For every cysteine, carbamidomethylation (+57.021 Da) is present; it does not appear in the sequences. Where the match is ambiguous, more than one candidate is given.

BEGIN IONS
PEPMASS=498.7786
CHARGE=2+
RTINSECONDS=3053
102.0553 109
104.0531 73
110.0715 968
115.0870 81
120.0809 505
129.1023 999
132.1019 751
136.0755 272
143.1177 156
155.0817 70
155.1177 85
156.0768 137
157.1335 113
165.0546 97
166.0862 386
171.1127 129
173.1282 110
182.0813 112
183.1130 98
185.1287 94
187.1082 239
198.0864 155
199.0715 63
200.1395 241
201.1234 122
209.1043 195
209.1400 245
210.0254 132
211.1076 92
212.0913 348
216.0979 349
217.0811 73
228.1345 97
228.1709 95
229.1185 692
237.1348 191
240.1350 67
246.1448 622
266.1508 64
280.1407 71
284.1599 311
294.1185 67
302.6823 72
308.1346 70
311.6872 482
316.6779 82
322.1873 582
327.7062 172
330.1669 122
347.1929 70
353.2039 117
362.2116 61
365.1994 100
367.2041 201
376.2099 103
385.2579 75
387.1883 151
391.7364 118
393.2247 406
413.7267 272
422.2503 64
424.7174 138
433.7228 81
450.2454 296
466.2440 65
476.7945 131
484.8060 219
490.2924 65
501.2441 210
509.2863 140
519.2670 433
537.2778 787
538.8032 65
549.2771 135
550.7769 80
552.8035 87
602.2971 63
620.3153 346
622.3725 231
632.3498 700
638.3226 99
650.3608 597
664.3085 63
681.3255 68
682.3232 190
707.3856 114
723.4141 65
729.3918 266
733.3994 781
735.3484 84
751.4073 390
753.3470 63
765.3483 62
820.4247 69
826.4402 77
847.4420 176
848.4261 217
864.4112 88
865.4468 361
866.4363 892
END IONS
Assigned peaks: 132.1019 = y_1, 246.1448 = y_2, 347.1929 = y_3, 185.1287 = b_2, 322.1873 = b_3, 393.2247 = b_4, 450.2454 = b_5, 537.2778 = b_6, 650.3608 = b_7, 751.4073 = b_8, 376.2099 = b_8 2+, 865.4468 = b_9, 228.1345 = y_2-H2O, 229.1185 = y_2-NH3, 330.1669 = y_3-NH3, 866.4363 = y_9-NH3, 433.7228 = y_9-NH3 2+, 519.2670 = b_6-H2O, 632.3498 = b_7-H2O, 316.6779 = b_7-H2O 2+, 733.3994 = b_8-H2O, 367.2041 = b_8-H2O 2+, 847.4420 = b_9-H2O, 848.4261 = b_9-NH3, 424.7174 = b_9-NH3 2+, 157.1335 = a_2, 422.2503 = a_5, 509.2863 = a_6, 723.4141 = a_8, 173.1282 = internal-SL-CO, 183.1130 = internal-SL-H2O, 198.0864 = internal-TN-H2O, 201.1234 = internal-SL, 209.1043 = internal-AH, 216.0979 = internal-TN, 280.1407 = internal-AHA, 110.0715 = imm. H
Candidate sequences: {"IAHAGSLTNL": "99%"}
Modifications: none; Chemical formula: C43H73N13O14; Calculated mass: 995.5400 Da; Error: +2.7 ppm; Matched intensity: 55%; Bond coverage: 8 of 9; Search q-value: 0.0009; Protein match: Nucleolar protein 56 (NOP56, O00567); Location: 309-318; Protein's organism: Homo sapiens; Observed mass: 995.543 Da

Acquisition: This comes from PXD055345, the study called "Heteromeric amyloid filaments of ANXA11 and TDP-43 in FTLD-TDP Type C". The specimen is from Homo sapiens. Recorded for this sample: material: prefrontal cortex, sarkosyl-insoluble filament extract; clinical group: FTLD-TDP type C; extract: sarkosyl-insoluble, chymotrypsin digest; fraction: 3. Digestion was done with chymotrypsin. Spectra from Q Exactive Plus, fragmentation method HCD.